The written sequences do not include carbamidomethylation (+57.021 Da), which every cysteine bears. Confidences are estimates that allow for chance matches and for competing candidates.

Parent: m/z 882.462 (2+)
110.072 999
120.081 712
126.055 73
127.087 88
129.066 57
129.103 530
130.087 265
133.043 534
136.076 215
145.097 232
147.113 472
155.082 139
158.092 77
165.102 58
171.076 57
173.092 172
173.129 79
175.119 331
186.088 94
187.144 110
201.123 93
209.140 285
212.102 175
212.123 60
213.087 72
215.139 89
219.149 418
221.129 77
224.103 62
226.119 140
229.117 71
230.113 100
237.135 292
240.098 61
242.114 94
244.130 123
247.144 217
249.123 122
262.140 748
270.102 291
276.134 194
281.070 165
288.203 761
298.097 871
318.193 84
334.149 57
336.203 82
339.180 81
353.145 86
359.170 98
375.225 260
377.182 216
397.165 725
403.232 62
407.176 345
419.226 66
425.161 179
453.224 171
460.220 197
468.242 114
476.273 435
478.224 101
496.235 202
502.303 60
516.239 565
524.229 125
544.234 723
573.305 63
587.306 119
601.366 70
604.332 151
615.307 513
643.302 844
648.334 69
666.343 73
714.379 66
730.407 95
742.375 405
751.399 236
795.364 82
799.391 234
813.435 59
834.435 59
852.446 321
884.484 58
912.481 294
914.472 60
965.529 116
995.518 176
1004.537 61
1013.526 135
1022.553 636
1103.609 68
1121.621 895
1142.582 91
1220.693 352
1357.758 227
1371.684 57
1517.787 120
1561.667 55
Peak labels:
147.113	y1
262.140	y2
375.225	y3
476.273	y4
604.332	y5
751.399	y6
852.446	y7
965.529	y8
1022.553	y9
1121.621	y10
1220.693	y11
1357.758	y12
1517.787	y13
247.144	b2
407.176	b3
544.234	b4
643.302	b5
742.375	b6
799.391	b7
912.481	b8
1013.526	b9
129.103	y1-H2O
130.087	y1-NH3
244.130	y2-H2O
587.306	y5-NH3
834.435	y7-H2O
1004.537	y9-H2O
1103.609	y10-H2O
995.518	b9-H2O
1142.582	b10-H2O
1371.684	b12-H2O
219.149	a2
516.239	a4
615.307	a5
714.379	a6
884.484	a8
187.144	IT-CO internal
201.123	ID-CO internal
209.140	HV-CO internal
212.102	QT-H2O internal
215.139	IT internal
221.129	TF-CO internal
229.117	ID internal
230.113	QT internal
237.135	HV internal
249.123	TF internal
270.102	CH-CO internal
276.134	FQ internal
298.097	CH internal
336.203	HVV internal
359.170	TFQ-H2O internal
377.182	TFQ internal
397.165	VCH internal
496.235	VCHV internal
110.072	immonium H
120.081	immonium F
133.043	immonium C(cam)
Possible peptides:
1) FVCHVVGITFQTIDK	confident, 99%
Mods: only the fixed ones
Intensity explained: 78%
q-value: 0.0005
Measured neutral mass: 1762.909 Da
Order not shown by the fragments: F1-V2

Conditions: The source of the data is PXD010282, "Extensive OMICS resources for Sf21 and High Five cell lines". Species listed for the study: Spodoptera frugiperda and Trichoplusia ni. Conditions of this sample: strain: Sf21; material: cells; extract: tryptic peptides, high pH reversed-phase prefractionated; method: MaxQuant Andromeda peak list, HCD FTMS. The digestion used trypsin. The peak lists were processed by MaxQuant, which moves fragments of known charge to their 1+ m/z.